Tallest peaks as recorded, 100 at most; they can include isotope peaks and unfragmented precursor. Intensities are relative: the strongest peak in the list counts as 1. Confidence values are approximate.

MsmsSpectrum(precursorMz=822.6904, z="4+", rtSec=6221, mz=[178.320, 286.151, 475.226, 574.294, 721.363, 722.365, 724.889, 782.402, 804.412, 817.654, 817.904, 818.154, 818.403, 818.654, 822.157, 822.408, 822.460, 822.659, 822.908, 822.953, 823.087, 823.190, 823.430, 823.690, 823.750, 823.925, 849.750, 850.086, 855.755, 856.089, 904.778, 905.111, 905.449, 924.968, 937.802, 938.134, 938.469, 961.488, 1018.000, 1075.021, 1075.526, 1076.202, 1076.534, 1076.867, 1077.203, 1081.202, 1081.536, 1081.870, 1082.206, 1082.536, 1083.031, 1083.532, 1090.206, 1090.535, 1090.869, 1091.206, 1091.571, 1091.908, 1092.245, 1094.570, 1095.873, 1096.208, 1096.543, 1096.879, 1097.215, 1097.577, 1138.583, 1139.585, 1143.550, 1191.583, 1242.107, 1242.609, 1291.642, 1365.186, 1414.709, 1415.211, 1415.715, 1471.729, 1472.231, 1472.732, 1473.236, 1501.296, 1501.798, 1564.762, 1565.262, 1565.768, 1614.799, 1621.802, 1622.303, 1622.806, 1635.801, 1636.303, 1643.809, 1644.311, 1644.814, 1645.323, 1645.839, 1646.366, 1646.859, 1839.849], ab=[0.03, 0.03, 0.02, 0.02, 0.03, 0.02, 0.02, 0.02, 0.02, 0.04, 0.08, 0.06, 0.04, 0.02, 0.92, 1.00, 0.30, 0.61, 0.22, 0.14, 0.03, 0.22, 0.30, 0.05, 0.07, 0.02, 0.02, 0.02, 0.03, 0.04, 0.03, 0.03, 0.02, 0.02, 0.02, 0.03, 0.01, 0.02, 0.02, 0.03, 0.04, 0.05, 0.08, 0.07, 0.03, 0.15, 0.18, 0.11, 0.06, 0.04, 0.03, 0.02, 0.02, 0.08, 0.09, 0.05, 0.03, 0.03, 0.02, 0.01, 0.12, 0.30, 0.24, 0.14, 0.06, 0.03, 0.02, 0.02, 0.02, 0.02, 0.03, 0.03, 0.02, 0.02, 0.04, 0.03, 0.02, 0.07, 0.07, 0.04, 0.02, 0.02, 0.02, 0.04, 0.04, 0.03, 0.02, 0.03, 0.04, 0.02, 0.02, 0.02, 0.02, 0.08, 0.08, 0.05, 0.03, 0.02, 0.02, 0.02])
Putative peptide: RDGITTLASGLQFEVLTAGTGAKPTREDQVR
Confidence: tentative
Alternatives: none
Neutral mass: 3286.732 Da
Assigned peaks:
1471.73 → b14-H2O
1472.73 → b14-H2O M+1

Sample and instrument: The proteins had been digested by trypsin. Ions fragmented via EThcD.